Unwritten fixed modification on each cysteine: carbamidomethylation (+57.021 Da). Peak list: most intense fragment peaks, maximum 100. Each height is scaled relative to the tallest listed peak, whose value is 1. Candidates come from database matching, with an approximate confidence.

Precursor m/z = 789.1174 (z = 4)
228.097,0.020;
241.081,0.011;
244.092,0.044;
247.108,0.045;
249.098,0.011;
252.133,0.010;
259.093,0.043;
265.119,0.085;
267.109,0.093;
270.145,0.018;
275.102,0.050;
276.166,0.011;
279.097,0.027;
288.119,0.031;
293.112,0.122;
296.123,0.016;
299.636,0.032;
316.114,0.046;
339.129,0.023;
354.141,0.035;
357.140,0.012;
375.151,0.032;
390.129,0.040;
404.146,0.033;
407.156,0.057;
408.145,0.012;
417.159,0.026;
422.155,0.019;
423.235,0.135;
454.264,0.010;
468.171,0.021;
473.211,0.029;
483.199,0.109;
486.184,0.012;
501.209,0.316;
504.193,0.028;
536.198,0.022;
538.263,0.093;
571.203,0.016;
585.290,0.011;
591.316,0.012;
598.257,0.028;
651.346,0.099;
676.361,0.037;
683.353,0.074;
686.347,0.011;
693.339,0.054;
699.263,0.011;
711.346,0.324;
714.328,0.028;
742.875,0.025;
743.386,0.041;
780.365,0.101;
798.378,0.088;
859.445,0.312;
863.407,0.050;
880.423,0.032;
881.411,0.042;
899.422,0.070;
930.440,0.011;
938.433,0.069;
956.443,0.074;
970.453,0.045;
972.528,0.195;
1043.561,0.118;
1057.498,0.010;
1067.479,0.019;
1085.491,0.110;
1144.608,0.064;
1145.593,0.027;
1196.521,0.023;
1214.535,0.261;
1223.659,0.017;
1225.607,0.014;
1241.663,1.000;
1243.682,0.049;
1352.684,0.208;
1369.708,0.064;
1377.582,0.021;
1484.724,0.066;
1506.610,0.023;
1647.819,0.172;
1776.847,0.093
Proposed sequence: HESFPISTGEEYEYDQPTALAHIDFTR 0.99
Elemental formula: C141H201N35O48; Calculated monoisotopic mass: 3152.4363 Da; Precursor error: +1.3 ppm; Share of listed intensity explained: 90%; Organism: Sordaria macrospora; Order not shown by the fragments: H1-E2, A21-H22, T26-R27
Peak identities: y2 +TR 276.17; y3 +F 423.24; y4 +D 538.26; y5 +I 651.35; y7 +AH 859.45; y8 +L 972.53; y9 +A 1043.56; y10 +T 1144.61; y11 +P 1241.66; y12 +Q 1369.71; y13^2 +D 742.88; y14 +Y 1647.82; y15 +E 1776.85; y16^2 +Y 970.45; b2 +HE 267.11; b3 +S 354.14; b4 +F 501.21; b5 +P 598.26; b5^2 299.64; b6 +I 711.35; b7 +S 798.38; b8 +T 899.42; b9 +G 956.44; b10 +E 1085.49; b11 +E 1214.54; b12 +Y 1377.58; y11-H2O 1223.66; y12-NH3 1352.68; y12-H2O^2 676.36; y15-NH3^2 880.42; b2-H2O 249.10; b4-H2O 483.20; b6-H2O 693.34; b7-H2O 780.37; b8-H2O 881.41; b9-H2O 938.43; b10-H2O 1067.48; b11-H2O 1196.52; a4 473.21; a6 683.35; a10 1057.50; int. EE-H2O 241.08; int. DQ 244.09; int. PTA-H2O 252.13; int. EE 259.09; int. EY-CO 265.12; int. PTA 270.15; int. EY-H2O 275.10; int. YD 279.10; int. TGE 288.12; int. EY 293.11; int. GEE 316.11; int. STGE 375.15; int. EEY-H2O 404.15; int. YDQ 407.16; int. TGEE 417.16; int. EEY 422.16; int. PTALA 454.26; int. EYDQ 536.20; int. YEYD 571.20; int. PISTGE 585.29

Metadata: The specimen is from Sordaria macrospora. Experimental condition: strain: R19027 (wild type); genotype: wild type; genome: PRJNA391581; material: mycelium; time: 7 days; medium: BMM liquid medium; method: trypsin digestion, pH 8. Peptides were generated by digestion with trypsin.